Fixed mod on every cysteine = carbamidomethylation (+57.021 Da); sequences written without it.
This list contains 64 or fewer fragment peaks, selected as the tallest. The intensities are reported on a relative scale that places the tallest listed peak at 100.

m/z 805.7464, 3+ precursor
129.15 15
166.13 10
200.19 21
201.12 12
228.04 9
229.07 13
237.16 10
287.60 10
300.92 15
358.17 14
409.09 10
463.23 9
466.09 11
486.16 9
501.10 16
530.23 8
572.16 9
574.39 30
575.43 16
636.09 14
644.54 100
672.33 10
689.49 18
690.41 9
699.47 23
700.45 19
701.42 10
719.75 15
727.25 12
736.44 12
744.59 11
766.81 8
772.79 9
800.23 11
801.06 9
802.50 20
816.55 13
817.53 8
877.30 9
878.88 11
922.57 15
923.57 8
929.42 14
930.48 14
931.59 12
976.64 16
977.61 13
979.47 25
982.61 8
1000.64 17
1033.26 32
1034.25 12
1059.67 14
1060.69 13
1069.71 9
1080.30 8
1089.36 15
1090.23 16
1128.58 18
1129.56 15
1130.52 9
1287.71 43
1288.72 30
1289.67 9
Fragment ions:
129.15 → y1-H2O
574.39 → y5
644.54 → y11²⁺
689.49 → y6
690.41 → y6+i
719.75 → y19³⁺
802.50 → y7
816.55 → b8
817.53 → b8+i
922.57 → y16²⁺
929.42 → b9
930.48 → y8
1000.64 → b19²⁺ or b10
1059.67 → y9
1069.71 → y19-H2O²⁺
1128.58 → b11
1129.56 → b11+i
1287.71 → y11
1288.72 → y11+i
Suggested sequence: SGDAKLEDLAQPMEQIDGTLRK
Probability: 99%
Mods: none
Elemental formula: C101H171N29O37S
Precursor mass error: +2.6 ppm
Explained intensity: 43%
Cleavages seen: 10 of 21
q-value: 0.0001

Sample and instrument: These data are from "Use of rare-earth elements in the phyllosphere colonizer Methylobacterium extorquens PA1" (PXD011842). Sample origin: Methylorubrum extorquens PA1. Sample conditions: strain: PA1; material: bacterial cells. Enzyme: trypsin. Instrument: Orbitrap Fusion; fragmentation: HCD. Fragment tolerance: 0.5 m/z.